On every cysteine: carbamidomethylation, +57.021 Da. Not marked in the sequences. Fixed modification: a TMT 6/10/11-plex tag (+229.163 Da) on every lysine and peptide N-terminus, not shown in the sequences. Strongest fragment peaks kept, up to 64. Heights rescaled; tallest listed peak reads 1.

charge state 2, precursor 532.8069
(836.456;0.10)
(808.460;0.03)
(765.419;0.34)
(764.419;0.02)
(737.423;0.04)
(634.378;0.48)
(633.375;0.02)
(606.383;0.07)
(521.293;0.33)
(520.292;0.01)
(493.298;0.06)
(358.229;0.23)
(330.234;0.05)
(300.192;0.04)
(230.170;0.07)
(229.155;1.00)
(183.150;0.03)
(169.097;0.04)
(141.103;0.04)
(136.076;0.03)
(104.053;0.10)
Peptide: QYLMAPL - very high, 98%
Mods: only the fixed ones | Calculated monoisotopic mass: 1063.5939 Da | Precursor mass error: +5.0 ppm | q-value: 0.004 | Specificity: one end was not made by the enzyme
Explained peaks:
104.053,imm M
136.076,imm Y
141.103,int(AP-CO)
169.097,int(AP)
229.155,y2+
230.170,intact tag
300.192,y3+
330.234,a1+
358.229,b1+
493.298,a2+
521.293,b2+
606.383,a3+
634.378,b3+
737.423,a4+
765.419,b4+
808.460,a5+
836.456,b5+

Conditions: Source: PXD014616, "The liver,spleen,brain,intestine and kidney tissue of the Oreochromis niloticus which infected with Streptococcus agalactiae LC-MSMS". The sample was taken from Oreochromis niloticus niloticus. Sample conditions: fraction: 5. Protein cleavage by trypsin. Acquisition: HCD on Q Exactive.